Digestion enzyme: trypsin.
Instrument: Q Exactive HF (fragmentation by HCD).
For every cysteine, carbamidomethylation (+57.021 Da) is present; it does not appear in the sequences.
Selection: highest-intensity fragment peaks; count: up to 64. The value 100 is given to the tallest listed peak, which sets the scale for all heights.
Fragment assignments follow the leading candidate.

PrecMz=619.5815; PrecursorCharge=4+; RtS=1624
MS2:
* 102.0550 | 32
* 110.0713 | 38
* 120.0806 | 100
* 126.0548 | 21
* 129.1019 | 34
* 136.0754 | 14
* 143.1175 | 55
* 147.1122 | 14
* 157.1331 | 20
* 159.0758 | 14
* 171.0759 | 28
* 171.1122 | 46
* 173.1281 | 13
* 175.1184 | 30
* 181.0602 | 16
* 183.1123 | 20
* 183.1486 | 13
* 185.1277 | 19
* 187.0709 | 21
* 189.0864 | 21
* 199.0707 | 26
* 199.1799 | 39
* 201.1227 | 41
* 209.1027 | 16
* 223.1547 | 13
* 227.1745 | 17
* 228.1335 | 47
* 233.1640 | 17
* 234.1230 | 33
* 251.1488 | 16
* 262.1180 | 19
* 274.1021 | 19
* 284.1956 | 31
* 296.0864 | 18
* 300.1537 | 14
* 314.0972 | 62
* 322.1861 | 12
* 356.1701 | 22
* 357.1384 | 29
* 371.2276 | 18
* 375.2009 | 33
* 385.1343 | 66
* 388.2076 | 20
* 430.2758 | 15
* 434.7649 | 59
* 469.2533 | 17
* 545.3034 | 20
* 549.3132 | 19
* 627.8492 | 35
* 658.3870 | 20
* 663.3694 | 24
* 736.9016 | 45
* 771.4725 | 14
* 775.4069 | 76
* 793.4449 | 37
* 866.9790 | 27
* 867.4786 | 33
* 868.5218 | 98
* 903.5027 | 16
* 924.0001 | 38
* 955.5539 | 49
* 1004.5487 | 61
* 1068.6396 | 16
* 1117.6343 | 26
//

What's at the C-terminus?
The residue is arginine (R).

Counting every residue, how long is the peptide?
Its length is 21 residues.

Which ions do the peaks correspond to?
a1+: 102.0550
immonium H: 110.0713
immonium F: 120.0806
int AL-CO: 157.1331
int DA-CO: 159.0758
y1+: 175.1184
int AL: 185.1277
int DA: 187.0709
a2+: 189.0864
b2-H2O+: 199.0707
int LL-CO: 199.1799
int AH: 209.1027
int HI-CO: 223.1547
int LL: 227.1745
int LN: 228.1335
int NF-CO: 234.1230
int HI: 251.1488
int NF: 262.1180
int SDA: 274.1021
int DAL: 300.1537
b3-H2O+: 314.0972
int AHI: 322.1861
int FAH: 356.1701
int LNF: 375.2009
b4-H2O+: 385.1343
y6++: 388.2076
int LFAH: 469.2533
y4+: 549.3132
y10++: 627.8492
y11++: 663.3694
y12++: 736.9016
y6+: 775.4069
y13++: 793.4449
y14++: 866.9790
y14++ isotope: 867.4786
y7+: 903.5027
y15++: 924.0001
y8+: 1004.5487
y9+: 1117.6343

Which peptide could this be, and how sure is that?
ESDALLNFLFAHITKPEFQVR (0.99)